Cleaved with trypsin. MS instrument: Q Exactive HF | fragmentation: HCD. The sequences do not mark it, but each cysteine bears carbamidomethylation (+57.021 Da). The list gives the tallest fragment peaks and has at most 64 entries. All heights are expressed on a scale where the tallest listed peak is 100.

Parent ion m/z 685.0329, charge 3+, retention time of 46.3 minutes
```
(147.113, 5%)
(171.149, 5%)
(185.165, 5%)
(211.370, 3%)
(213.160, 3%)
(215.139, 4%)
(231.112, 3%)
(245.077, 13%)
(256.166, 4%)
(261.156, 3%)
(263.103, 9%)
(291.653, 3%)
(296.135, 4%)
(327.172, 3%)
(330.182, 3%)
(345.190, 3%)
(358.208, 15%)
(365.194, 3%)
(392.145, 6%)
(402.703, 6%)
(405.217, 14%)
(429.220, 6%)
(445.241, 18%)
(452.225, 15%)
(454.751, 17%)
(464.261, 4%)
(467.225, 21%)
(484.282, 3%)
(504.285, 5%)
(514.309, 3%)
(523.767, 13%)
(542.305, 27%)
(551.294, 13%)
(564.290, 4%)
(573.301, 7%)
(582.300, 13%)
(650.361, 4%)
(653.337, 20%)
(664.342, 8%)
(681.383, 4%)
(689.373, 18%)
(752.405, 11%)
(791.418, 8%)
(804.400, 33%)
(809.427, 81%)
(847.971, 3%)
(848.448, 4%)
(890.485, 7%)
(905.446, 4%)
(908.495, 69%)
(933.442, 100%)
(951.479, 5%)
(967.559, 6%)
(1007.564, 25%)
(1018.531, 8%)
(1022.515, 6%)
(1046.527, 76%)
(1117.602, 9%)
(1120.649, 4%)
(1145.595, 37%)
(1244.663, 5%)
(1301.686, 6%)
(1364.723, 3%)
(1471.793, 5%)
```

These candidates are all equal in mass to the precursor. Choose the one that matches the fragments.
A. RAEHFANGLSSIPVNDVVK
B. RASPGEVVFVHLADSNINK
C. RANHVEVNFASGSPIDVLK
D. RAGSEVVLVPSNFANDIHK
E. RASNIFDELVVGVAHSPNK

Choice E, RASNIFDELVVGVAHSPNK. Count of matched b and y ions: 1 for A, 2 for B, 1 for C, 1 for D and 33 for E.

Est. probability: 99%
Fragment assignments:
y1	147.113
y2	261.156
y3	358.208
y4	445.241
y5	582.300
y5 2+	291.653
y6	653.337
y6 2+	327.172
y7	752.405
y8	809.427
y8 2+	405.217
y9	908.495
y9 2+	454.751
y10	1007.564
y10 2+	504.285
y11	1120.649
y13	1364.723
b4	429.220
b5	542.305
b6	689.373
b6 2+	345.190
b7	804.400
b7 2+	402.703
b8	933.442
b8 2+	467.225
b9	1046.527
b9 2+	523.767
b10	1145.595
b10 2+	573.301
b11	1244.663
b12	1301.686
b14	1471.793
b16 2+	848.448
y5-H2O	564.290
y8-H2O	791.418
y9-H2O	890.485
a5	514.309
a8	905.446
a9	1018.531
a10	1117.602
int LV-CO	185.165
int LV	213.160
int DE	245.077
int VVG	256.166
int FD	263.103
int AHS	296.135
int GVAH	365.194
int FDE	392.145